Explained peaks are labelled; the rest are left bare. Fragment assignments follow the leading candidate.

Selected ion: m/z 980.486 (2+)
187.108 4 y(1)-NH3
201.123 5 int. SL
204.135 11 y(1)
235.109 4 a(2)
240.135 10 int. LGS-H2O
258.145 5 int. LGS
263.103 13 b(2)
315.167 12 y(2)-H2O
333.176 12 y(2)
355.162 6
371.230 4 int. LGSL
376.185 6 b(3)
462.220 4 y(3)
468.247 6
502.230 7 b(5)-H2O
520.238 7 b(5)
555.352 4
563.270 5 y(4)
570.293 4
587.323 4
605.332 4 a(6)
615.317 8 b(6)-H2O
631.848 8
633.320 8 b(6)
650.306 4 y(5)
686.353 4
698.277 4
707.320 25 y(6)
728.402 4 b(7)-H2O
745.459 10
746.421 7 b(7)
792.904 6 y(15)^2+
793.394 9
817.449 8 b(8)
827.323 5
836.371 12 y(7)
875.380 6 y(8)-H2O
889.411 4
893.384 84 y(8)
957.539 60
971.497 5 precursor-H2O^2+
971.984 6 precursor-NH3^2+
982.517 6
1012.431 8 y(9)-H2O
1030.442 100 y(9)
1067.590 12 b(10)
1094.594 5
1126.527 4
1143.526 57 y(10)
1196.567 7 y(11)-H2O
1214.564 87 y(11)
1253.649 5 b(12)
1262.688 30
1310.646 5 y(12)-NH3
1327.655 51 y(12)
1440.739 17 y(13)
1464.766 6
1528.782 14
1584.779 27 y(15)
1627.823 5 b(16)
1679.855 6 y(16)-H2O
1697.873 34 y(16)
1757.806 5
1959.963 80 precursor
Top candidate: FDLGSLLALHGEGSTEEK(cam)
Conf.: tentative
Not ruled out: FDLGSLLALHGEGSTEE(cam)K, doubtful
Precursor neutral mass: 1958.957 Da

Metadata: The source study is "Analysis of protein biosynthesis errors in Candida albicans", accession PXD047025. The sample under study is from Candida albicans. The study develops mass spectrometry and bioinformatics pipelines to detect low-level amino acid misincorporation across the Candida albicans proteome. It compares a wild-type strain with an engineered strain that misincorporates leucine at high levels at CUG codons. Each lysate was split into 8 gel fractions, and the fractions were reinjected using exclusion lists. Protease for the digest: trypsin. MS used: Q Exactive.